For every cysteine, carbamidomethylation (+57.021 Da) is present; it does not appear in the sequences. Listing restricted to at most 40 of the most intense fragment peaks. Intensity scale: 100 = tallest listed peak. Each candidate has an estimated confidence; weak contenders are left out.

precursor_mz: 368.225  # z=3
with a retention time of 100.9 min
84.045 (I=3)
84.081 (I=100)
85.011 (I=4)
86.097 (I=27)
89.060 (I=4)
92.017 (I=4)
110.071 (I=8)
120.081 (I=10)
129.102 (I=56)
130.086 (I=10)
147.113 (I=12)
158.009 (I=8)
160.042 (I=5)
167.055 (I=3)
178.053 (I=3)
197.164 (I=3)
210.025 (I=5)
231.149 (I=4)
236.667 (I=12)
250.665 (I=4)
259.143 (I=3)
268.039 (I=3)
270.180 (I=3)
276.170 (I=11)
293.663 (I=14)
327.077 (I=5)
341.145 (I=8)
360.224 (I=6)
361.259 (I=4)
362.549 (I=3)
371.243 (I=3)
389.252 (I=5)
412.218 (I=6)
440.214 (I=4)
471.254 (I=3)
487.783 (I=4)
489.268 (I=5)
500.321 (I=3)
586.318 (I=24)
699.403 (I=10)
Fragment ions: 147.113 -> y1 +K, 360.224 -> y3 +NV, 489.268 -> y4 +E, 586.318 -> y5 +P, 293.663 -> y5++, 699.403 -> y6 +L, 487.783 -> y8++ +FK, 276.170 -> b2 +KF, 129.102 -> y1-H2O, 130.086 -> y1-NH3, 471.254 -> y4-H2O, 259.143 -> b2-NH3, 500.321 -> b4-NH3, 250.665 -> b4-NH3++, 362.549 -> parent-NH3+++, 341.145 -> int. PEN, 389.252 -> int. FKL, 440.214 -> int. PENV, 84.045 -> imm(E-H2O), 84.081 -> imm(K-NH3), 86.097 -> imm(L/I), 120.081 -> imm(F)
Peptide: KFKLPENVK [secure, 99%]
Modified residues: none; Intensity explained: 79%; Bond coverage: 7 of 8; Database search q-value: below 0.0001; Residues the ladder does not order: N7-V8

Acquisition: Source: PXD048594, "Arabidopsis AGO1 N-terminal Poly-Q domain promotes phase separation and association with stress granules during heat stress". Species: Arabidopsis thaliana. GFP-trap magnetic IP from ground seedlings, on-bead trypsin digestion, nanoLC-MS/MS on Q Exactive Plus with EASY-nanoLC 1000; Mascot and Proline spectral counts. Sample details: material: seedlings, GFP immunoprecipitate. Protein cleavage by trypsin. Run on Q Exactive Plus.